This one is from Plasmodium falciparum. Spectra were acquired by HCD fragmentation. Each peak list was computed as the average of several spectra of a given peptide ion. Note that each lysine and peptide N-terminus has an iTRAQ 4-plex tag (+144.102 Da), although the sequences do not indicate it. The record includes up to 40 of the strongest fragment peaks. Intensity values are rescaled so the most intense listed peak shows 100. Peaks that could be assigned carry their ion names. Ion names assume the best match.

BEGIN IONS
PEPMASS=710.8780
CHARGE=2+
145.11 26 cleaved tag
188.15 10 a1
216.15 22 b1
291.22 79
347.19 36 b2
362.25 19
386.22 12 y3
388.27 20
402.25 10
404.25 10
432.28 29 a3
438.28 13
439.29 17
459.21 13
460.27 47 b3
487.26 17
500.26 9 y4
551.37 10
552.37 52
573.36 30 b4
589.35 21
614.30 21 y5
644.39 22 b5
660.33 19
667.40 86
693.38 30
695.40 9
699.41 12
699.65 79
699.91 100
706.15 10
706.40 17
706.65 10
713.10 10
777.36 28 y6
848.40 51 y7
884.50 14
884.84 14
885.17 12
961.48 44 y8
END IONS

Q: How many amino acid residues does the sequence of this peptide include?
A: The peptide has 11 residues.

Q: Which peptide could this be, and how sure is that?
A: AMILAYNNPNR
Certainty: almost certain

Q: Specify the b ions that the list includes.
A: b1, b2, b3, b4 and b5.

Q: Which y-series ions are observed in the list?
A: y3, y4, y5, y6, y7 and y8.